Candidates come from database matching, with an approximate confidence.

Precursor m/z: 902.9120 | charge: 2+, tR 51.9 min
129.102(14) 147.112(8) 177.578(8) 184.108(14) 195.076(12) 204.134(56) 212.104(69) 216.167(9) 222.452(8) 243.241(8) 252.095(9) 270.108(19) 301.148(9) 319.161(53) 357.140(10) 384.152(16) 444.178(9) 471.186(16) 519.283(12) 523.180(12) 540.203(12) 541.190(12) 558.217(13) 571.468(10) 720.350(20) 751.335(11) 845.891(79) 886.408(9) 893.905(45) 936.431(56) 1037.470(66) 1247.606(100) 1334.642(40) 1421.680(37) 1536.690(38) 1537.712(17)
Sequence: NPGN[+0.9840]SSPITSESNTVDGK (likely, 65%) or another sequence or form (long shot, 35%)
Neutral mass: 1803.809 Da
Interpreted peaks:
y1 +K 147.112
y2 +G 204.134
y3 +D 319.161
y5 +TV 519.283
y7 +SN 720.350
y9 +SE 936.431
y10 +T 1037.470
y12 +PI 1247.606
y13 +S 1334.642
y14 +S 1421.680
y15 +N[+0.9840] 1536.690
y17 2+ +PG 845.891
b2 +NP 212.104
b4 +GN[+0.9840] 384.152
b5 +S 471.186
b6 +S 558.217
y1-H2O 129.102
y3-H2O 301.148
b2-NH3 195.076
b3-NH3 252.095
b6-H2O 540.203
b6-NH3 541.190
b8-NH3 751.335
a2 184.108
p-H2O 2+ 893.905
internal PGN[+0.9840] 270.108
internal PGN[+0.9840]S 357.140

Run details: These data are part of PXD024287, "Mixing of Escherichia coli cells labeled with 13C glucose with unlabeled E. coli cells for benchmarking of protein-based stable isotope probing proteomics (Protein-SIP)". Biological source: Escherichia coli. SDT lysis at 95 °C, FASP tryptic digestion; 400 ng peptides on a C18 precolumn and 50 cm PepMap C18 EASY-Spray column, 140 min gradient, Q Exactive Plus, MS1 resolution 70,000. Recorded for this sample: strain: K-12; material: cell pellet; medium: M9 minimal medium with glucose. The protein sample was treated with trypsin for digestion. The instrument was Q Exactive Plus, and the fragmentation method was HCD.